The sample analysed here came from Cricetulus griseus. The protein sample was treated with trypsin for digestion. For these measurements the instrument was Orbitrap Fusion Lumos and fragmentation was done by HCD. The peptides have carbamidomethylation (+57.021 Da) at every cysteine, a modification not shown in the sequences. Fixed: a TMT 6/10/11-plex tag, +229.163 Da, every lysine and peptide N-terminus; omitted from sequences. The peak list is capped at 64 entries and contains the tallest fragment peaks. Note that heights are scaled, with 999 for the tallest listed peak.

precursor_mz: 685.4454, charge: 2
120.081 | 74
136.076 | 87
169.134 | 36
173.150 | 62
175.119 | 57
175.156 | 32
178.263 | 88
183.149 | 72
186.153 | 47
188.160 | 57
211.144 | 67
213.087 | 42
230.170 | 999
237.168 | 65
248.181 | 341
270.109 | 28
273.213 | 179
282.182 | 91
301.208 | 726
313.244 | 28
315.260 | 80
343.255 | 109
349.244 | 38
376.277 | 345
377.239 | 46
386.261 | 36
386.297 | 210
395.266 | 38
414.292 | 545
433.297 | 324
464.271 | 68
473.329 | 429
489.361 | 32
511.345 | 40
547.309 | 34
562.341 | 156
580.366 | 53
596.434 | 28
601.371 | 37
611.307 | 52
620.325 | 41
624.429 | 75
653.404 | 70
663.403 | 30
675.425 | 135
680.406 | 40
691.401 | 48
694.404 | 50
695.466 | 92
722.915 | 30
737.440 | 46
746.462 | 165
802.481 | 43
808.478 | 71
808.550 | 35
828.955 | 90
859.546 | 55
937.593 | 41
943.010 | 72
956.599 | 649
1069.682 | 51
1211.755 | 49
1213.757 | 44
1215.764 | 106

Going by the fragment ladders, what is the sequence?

The precursor appears at m/z 685.4454 with charge 2+; its neutral mass is 1368.876 Da.

y ladder, read from the C-terminal end, beginning with water plus a proton (19.018):
y1 376.277: +357.259 = K(+229.16)
y2 433.297: +57.020 = G
y3 562.341: +129.044 = E
y4 675.425: +113.084 = L/I
y5 746.462: +71.037 = A
y6 859.546: +113.084 = L/I
y7 956.599: +97.053 = P
y8 1069.682: +113.083 = L/I
Taking the last y ion from MH+ leaves 300.20 = A with the terminal +229.16

b series (read from the N-terminus; start 1.007, a proton):
b1 301.208: +300.201 = A with the terminal +229.16
b2 414.292: +113.084 = L/I
b3 511.345: +97.053 = P
b4 624.429: +113.084 = L/I
b5 695.466: +71.037 = A
b6 808.550: +113.084 = L/I
b7 937.593: +129.043 = E
From: last b ion; to: whole peptide (MH+ - H2O); difference: 414.28 = a gap that could be G + K(+229.16)

Calculated mass 1368.875 Da; matched peptide AIPLALEGK. The masses do not tell L from I, so that choice is not read from the ladders.

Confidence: confident
Peak annotations: 376.277 y1 +K, 433.297 y2 +G, 562.341 y3 +E, 675.425 y4 +L, 746.462 y5 +A, 859.546 y6 +L, 956.599 y7 +P, 1069.682 y8 +I, 301.208 b1 +A, 414.292 b2 +I, 511.345 b3 +P, 624.429 b4 +L, 695.466 b5 +A, 808.550 b6 +L, 937.593 b7 +E, 273.213 a1, 386.297 a2, 596.434 a4, 183.149 int. IP-CO, 211.144 int. IP, 282.182 int. PLA, 395.266 int. IPLA, 230.170 tag ion